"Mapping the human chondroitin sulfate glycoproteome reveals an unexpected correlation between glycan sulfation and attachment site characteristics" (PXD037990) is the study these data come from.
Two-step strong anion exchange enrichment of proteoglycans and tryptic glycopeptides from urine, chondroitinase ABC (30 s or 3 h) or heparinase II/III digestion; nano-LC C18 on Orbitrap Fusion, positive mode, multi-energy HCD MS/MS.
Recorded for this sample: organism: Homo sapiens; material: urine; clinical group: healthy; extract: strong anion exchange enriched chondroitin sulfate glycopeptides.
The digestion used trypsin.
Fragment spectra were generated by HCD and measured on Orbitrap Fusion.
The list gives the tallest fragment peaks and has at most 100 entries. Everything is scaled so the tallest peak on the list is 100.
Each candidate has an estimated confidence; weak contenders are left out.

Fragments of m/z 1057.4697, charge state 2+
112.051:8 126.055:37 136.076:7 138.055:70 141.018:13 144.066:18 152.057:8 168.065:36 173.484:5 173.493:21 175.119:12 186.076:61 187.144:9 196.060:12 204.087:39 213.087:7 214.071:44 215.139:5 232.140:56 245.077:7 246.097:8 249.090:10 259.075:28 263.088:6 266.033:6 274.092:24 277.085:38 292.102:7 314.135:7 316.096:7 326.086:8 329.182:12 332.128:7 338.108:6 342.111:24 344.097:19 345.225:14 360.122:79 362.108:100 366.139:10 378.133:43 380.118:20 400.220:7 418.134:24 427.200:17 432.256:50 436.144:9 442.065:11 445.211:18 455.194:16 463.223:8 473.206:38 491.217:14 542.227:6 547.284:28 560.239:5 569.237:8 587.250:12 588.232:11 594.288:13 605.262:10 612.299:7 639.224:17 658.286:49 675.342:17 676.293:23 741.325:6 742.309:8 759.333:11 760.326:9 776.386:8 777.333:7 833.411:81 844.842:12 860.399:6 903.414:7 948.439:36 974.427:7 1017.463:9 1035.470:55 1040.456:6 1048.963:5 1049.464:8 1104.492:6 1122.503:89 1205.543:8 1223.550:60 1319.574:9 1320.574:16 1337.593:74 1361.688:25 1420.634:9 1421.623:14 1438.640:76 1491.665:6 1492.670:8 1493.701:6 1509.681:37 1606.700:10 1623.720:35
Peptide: EM[+15.9949]TLNATNTSSDGTQDSIGR (almost certain, 99%)
Elemental formula: C81H136N26O38S | Monoisotopic mass: 2112.9230 Da | Mass error: +0.9 ppm | Explained intensity: 60% | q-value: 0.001
Interpreted peaks:
175.119 → y1+
187.144 → internal-TL-CO
213.087 → b2-CH4SO+
215.139 → internal-TL
232.140 → y2+
249.090 → a2+
259.075 → b2-H2O+
277.085 → b2+
314.135 → b3-CH4SO+
329.182 → internal-TLN
345.225 → y3+
360.122 → b3-H2O+
378.133 → b3+
400.220 → internal-TLNA
432.256 → y4+
463.223 → a4+
473.206 → b4-H2O+
491.217 → b4+
547.284 → y5+
587.250 → b5-H2O+
588.232 → b5-NH3+
605.262 → b5+
612.299 → b6-CH4SO+
658.286 → b6-H2O+
675.342 → y6+
676.293 → b6+
759.333 → b7-H2O+
760.326 → b7-NH3+
776.386 → y7+
833.411 → y8+
860.399 → y17-NH3++
948.439 → y9+
974.427 → b9-H2O+
1017.463 → y10-H2O+
1035.470 → y10+
1048.963 → parent-NH3++
1049.464 → parent-NH3++ iso1
1104.492 → y11-H2O+
1122.503 → y11+
1205.543 → y12-H2O+
1223.550 → y12+
1319.574 → y13-H2O+
1320.574 → y13-NH3+
1337.593 → y13+
1420.634 → y14-H2O+
1421.623 → y14-NH3+
1438.640 → y14+
1491.665 → y15-H2O+
1492.670 → y15-H2O+ iso1
1509.681 → y15+
1606.700 → y16-NH3+
1623.720 → y16+